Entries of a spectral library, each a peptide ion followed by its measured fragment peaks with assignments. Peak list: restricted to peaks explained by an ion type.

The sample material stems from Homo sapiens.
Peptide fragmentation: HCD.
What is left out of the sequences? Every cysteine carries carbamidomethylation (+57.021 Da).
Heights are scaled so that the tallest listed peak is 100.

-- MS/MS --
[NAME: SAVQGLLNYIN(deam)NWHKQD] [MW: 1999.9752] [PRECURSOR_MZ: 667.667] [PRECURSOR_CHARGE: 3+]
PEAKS
[101.071,29] "imm(Q)",
[110.072,13] "imm(H)",
[131.081,75] "a2",
[136.075,33] "imm(Y)",
[143.118,22] "int(AV-CO)",
[159.076,100] "b2",
[159.091,8] "imm(W)",
[171.112,17] "int(AV)",
[186.087,11] "int(QG)",
[228.134,58] "int(VQ)",
[240.134,9] "b3-H2O",
[244.092,12] "y2-H2O",
[245.076,12] "y2-NH3",
[250.117,14] "int(NY-CO)",
[258.144,35] "b3",
[262.103,17] "y2",
[266.161,14] "int(HK)",
[278.113,9] "int(NY)",
[284.196,8] "int(GLL)",
[285.155,14] "int(VQG)",
[299.170,24] "int(AVQ)",
[390.198,34] "y3",
[398.237,9] "int(VQGL)",
[527.256,30] "y4",
[528.253,11] "y8(2+)",
[609.779,11] "y9(2+)",
[713.329,8] "y5",
[723.343,25] "y11(2+)",
[808.395,37] "y13(2+)",
[827.382,19] "y6",
[863.422,14] "y14-H2O(2+)",
[863.915,31] "y14-NH3(2+)",
[913.453,9] "y15-NH3(2+)",
[942.404,36] "y7",
[1055.490,28] "y8",
[1201.526,8] "y9-NH3",
[1218.557,15] "y9",
[1332.594,18] "y10"
Conf.: high

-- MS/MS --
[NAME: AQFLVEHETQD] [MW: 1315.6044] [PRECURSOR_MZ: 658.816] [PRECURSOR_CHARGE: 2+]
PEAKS
[110.072,6] "imm(H)",
[120.082,9] "imm(F)",
[134.046,5] "y1",
[172.109,6] "a2",
[183.078,43] "b2-NH3",
[200.105,100] "b2",
[233.167,11] "int(FL-CO)",
[244.095,14] "y2-H2O",
[245.079,12] "y2-NH3",
[249.101,4] "int(EH-H2O)",
[261.161,7] "int(FL)",
[262.105,9] "y2",
[267.111,15] "int(EH)",
[347.174,35] "b3",
[366.180,5] "int(VEH)",
[396.155,9] "int(EHE)",
[460.261,4] "b4",
[495.223,8] "int(VEHE)",
[611.249,4] "y5-H2O",
[629.257,20] "y5",
[740.288,6] "y6-H2O",
[758.300,14] "y6",
[840.340,9] "y7-NH3",
[857.368,25] "y7",
[953.432,8] "y8-NH3",
[954.475,8] "b8",
[970.457,23] "y8",
[1037.510,6] "b9-H2O",
[1055.526,10] "b9",
[1099.518,9] "y9-H2O",
[1100.501,12] "y9-NH3",
[1117.526,44] "y9"
Conf.: very high

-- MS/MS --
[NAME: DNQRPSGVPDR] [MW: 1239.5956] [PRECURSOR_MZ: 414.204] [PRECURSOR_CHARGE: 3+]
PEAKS
[129.102,24] "int(GV-CO)",
[157.097,4] "int(GV)",
[175.119,42] "y1",
[185.091,4] "int(PS)",
[194.103,32] "y3(2+)",
[290.146,9] "y2",
[370.171,9] "y3-NH3",
[387.198,100] "y3",
[442.237,12] "y8(2+)",
[497.758,13] "y9-NH3(2+)",
[506.270,46] "y9(2+)",
[543.283,8] "y5",
[563.299,7] "y10(2+)",
[630.318,5] "y6",
[727.365,23] "y7",
[738.318,11] "b7-NH3",
[755.335,14] "b7"
Conf.: very high

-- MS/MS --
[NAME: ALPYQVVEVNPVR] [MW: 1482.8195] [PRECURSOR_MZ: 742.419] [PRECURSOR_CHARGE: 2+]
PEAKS
[101.071,18] "imm(Q)",
[136.076,31] "imm(Y)",
[157.133,25] "a2",
[175.119,16] "y1",
[185.127,30] "b2",
[200.140,8] "int(QV-CO)",
[212.103,8] "int(NP)",
[228.134,20] "int(QV)",
[233.129,56] "int(PY-CO)",
[261.123,43] "int(PY)",
[292.129,21] "int(YQ)",
[371.238,16] "y3",
[389.182,75] "int(PYQ)",
[485.283,10] "y4",
[488.249,22] "int(PYQV)",
[584.349,26] "y5",
[650.358,50] "y11(2+)",
[713.395,43] "y6",
[812.462,100] "y7",
[911.532,90] "y8",
[1022.570,7] "y9-NH3",
[1039.590,77] "y9"
Conf.: very high